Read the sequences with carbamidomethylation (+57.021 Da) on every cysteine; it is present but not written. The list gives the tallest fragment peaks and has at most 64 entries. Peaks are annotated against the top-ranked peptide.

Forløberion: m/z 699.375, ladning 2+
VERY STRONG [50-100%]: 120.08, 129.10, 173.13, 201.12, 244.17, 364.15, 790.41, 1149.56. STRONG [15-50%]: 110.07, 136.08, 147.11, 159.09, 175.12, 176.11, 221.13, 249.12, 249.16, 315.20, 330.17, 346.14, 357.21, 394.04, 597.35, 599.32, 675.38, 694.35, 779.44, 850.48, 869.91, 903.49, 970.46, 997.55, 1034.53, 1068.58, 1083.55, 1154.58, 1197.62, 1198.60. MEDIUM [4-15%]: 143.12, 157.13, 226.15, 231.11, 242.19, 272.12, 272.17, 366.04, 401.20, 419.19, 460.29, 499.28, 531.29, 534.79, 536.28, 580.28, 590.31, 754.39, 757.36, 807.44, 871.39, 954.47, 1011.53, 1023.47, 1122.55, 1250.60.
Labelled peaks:
147.11 y1 +K
244.17 y2 +P
315.20 y3 +A
779.44 y7
850.48 y8 +A
997.55 y9 +F
499.28 y9(2+)
1068.58 y10 +A
534.79 y10(2+)
1197.62 y11 +E
599.32 y11(2+)
201.12 b2 +TV
330.17 b3 +E
401.20 b4 +A
871.39 b8
970.46 b9 +V
1083.55 b10 +I
1154.58 b11 +A
129.10 y1-H2O
226.15 y2-H2O
590.31 y11-H2O(2+)
173.13 a2
419.19 internal EAFA
110.07 imm. H
120.08 imm. F
Possible identities:
1. TVEAFAHDVIAPK, 99%
PTMs: none
Molecular formula: C64H100N16O19
Explained intensity: 48%
Observed mass: 1396.735 Da
Order not shown by the fragments: T1-V2, H7-D8
Apparently also in the isolation window: FTDMIDGQTITR/2 at m/z 699.34, with y1 175.12, b2 249.12, b3 364.15, y6 675.38, y7 790.41, y8 903.49, y9 1034.53, y10 1149.56, y11 1250.60

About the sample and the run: The digestion used trypsin. How were the spectra acquired? On Orbitrap Exploris 480, using HCD.